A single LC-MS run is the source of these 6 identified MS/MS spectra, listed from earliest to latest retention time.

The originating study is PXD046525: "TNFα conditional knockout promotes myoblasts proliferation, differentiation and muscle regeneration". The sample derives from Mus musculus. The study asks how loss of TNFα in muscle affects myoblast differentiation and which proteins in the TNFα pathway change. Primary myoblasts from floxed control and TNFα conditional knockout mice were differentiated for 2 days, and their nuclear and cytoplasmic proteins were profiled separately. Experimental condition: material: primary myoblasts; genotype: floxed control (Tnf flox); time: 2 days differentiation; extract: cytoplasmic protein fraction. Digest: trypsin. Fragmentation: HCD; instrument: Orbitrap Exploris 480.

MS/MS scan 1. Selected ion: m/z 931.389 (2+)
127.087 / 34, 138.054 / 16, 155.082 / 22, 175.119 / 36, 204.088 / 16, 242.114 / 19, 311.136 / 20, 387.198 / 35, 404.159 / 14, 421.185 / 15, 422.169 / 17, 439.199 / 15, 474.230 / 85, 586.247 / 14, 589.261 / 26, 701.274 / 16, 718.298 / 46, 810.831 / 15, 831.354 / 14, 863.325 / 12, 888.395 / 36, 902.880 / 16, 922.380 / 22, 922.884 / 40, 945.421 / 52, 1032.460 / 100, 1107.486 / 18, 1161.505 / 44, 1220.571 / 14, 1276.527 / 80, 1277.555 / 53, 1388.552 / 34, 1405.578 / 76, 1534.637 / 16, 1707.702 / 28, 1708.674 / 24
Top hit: GPSSQEDESGGLEDSPDR
Estimated probability: 99%
Monoisotopic mass: 1860.7610 Da | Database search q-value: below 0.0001 | Species: Mus musculus
Explained peaks: 127.09 -> a2, 155.08 -> b2, 175.12 -> y1, 242.11 -> b3, 311.14 -> b4-H2O, 387.20 -> y3, 439.20 -> b5-H2O, 474.23 -> y4, 586.25 -> b6, 589.26 -> y5, 701.27 -> b7, 718.30 -> y6, 810.83 -> y15++, 888.40 -> y8, 902.88 -> y17++, 922.38 -> p-H2O++, 922.88 -> p-NH3++, 945.42 -> y9, 1032.46 -> y10, 1161.51 -> y11, 1276.53 -> y12, 1388.55 -> b14, 1405.58 -> y13, 1707.70 -> y16

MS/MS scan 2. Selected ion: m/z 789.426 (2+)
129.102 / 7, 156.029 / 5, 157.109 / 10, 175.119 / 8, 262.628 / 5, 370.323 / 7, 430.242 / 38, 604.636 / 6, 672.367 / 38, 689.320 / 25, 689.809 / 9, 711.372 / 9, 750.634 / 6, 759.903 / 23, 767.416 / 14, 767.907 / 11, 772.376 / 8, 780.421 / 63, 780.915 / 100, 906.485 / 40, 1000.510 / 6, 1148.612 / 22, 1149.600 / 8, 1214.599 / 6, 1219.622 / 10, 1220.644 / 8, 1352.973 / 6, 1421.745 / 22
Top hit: RPVVTTHDLEAPSR
Estimated probability: 90%
Monoisotopic mass: 1576.8322 Da | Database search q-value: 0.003 | Species: Mus musculus
Explained peaks: 157.11 -> y1-H2O, 175.12 -> y1, 430.24 -> y4, 672.37 -> y6, 711.37 -> y13++, 780.42 -> p-H2O++, 780.92 -> p-NH3++, 906.49 -> b8, 1148.61 -> b10, 1219.62 -> b11, 1421.75 -> y13

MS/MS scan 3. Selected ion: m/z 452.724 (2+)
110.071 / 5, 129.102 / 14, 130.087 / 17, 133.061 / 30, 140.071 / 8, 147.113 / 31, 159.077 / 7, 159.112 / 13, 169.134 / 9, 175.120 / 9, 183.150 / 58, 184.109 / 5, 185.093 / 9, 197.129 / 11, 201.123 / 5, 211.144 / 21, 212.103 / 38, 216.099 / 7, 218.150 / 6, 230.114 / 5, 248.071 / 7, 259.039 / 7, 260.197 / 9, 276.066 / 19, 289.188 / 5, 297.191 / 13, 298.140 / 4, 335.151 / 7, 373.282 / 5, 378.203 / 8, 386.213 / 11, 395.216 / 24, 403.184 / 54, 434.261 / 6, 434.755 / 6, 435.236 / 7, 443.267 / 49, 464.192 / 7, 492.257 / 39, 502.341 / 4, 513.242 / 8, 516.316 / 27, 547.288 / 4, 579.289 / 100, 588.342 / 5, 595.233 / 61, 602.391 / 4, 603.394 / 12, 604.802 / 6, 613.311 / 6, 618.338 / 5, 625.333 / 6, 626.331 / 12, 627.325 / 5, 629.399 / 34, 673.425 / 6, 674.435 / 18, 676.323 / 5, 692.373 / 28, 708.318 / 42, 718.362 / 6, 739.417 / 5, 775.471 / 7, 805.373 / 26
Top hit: VPIMEC[Carbamidomethyl]R
Estimated probability: 99%
Monoisotopic mass: 903.4306 Da | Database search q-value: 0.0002 | Species: Mus musculus
Explained peaks: 169.13 -> a2, 175.12 -> y1, 197.13 -> b2, 335.15 -> y2, 403.18 -> y6++, 464.19 -> y3, 595.23 -> y4, 708.32 -> y5, 805.37 -> y6
Probably co-isolated: GGPLSGPYR (2+), giving 212.10 -> b3, 435.24 -> y3, 492.26 -> y4, 579.29 -> y5, 692.37 -> y6

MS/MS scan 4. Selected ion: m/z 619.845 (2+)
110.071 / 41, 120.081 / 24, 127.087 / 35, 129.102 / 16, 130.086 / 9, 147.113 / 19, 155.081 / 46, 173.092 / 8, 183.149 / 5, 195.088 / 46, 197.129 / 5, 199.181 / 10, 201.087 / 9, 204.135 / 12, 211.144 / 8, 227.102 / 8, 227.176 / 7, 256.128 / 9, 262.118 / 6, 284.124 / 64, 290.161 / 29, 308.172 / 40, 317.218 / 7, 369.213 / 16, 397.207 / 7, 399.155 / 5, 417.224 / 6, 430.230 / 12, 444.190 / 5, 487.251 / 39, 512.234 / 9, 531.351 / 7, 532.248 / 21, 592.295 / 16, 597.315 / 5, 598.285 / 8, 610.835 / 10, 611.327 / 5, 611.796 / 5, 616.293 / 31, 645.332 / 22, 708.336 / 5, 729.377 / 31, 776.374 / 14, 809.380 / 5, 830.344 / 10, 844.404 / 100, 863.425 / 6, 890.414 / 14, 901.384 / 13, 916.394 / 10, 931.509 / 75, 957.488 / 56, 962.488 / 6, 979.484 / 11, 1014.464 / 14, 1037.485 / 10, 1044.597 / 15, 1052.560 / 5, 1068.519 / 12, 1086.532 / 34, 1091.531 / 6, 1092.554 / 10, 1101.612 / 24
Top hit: HGLPSTDTLGLK
Estimated probability: 90%
Monoisotopic mass: 1237.6667 Da | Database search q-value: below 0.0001 | Species: Mus musculus
Explained peaks: 110.07 -> imm. H, 129.10 -> y1-H2O, 130.09 -> y1-NH3, 147.11 -> y1, 195.09 -> b2, 290.16 -> b3-H2O, 308.17 -> b3, 317.22 -> y3, 531.35 -> y5, 610.84 -> p-H2O++, 611.33 -> p-NH3++, 708.34 -> b7, 809.38 -> b8, 931.51 -> y9, 979.48 -> b10, 1044.60 -> y10, 1101.61 -> y11
Probably co-isolated: GPEIDIEGPEGK (2+), giving 155.08 -> b2, 204.14 -> y2, 284.12 -> b3, 397.21 -> b4, 430.23 -> y4, 487.25 -> y5, 512.23 -> b5, 616.29 -> y6, 729.38 -> y7, 844.40 -> y8, 957.49 -> y9, 1037.49 -> b10, 1086.53 -> y10

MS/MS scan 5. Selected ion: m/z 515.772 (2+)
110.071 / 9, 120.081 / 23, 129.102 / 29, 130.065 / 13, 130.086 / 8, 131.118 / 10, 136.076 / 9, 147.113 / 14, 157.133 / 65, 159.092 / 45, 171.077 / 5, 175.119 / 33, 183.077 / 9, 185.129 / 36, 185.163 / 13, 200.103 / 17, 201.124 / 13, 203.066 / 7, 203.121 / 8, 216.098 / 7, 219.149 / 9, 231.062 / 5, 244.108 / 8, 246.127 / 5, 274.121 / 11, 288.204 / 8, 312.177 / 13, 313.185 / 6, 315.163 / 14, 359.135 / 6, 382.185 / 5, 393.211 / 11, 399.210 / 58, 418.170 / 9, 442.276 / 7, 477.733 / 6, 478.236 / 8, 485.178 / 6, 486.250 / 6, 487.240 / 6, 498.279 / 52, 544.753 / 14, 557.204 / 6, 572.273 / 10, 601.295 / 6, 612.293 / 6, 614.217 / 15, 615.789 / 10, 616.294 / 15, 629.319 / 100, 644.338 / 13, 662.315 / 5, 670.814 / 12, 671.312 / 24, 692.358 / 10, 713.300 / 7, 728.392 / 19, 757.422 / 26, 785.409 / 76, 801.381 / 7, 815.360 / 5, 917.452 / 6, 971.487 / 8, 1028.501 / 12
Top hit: LC[Carbamidomethyl]LSDGPLR
Estimated probability: 90%
Monoisotopic mass: 1029.5277 Da | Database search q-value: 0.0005 | Species: Mus musculus
Explained peaks: 175.12 -> y1, 246.13 -> a2, 274.12 -> b2, 288.20 -> y2, 442.28 -> y4, 644.34 -> y6, 757.42 -> y7, 917.45 -> y8

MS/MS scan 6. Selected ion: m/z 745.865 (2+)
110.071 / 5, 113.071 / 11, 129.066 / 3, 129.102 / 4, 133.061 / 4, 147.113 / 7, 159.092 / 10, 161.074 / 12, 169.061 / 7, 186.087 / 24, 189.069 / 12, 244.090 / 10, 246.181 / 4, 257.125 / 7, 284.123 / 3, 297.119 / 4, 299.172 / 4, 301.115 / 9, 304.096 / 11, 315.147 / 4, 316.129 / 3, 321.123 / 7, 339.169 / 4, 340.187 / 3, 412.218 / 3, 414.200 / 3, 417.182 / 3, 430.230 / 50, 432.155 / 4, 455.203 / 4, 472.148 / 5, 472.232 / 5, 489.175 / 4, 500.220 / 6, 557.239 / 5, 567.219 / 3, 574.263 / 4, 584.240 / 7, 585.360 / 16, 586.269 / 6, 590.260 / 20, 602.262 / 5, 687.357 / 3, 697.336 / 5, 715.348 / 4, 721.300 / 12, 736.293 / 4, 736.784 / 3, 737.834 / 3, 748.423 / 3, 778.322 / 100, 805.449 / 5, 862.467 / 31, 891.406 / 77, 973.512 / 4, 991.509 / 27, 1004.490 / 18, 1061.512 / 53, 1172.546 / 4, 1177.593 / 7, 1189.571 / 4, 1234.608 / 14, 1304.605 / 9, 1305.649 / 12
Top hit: GQAGWEGGYPEIVK
Estimated probability: 99%
Monoisotopic mass: 1489.7201 Da | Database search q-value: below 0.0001 | Species: Mus musculus
Explained peaks: 129.10 -> y1-H2O, 147.11 -> y1, 159.09 -> imm. W, 169.06 -> b2-NH3, 186.09 -> b2, 246.18 -> y2, 257.13 -> b3, 297.12 -> b4-NH3, 315.15 -> internal-AGW, 340.19 -> internal-PEI, 472.23 -> a5, 500.22 -> b5, 585.36 -> y5, 748.42 -> y6, 805.45 -> y7, 862.47 -> y8, 991.51 -> y9, 1177.59 -> y10, 1234.61 -> y11, 1305.65 -> y12
Probably co-isolated: GMDQGLLGMC[Carbamidomethyl]PGEK (2+), giving 189.07 -> b2, 304.10 -> b3, 430.23 -> y4, 432.16 -> b4, 489.18 -> b5, 590.26 -> y5, 602.26 -> b6, 715.35 -> b7, 721.30 -> y6, 778.32 -> y7, 891.41 -> y8, 1004.49 -> y9, 1061.51 -> y10, 1189.57 -> y11, 1304.61 -> y12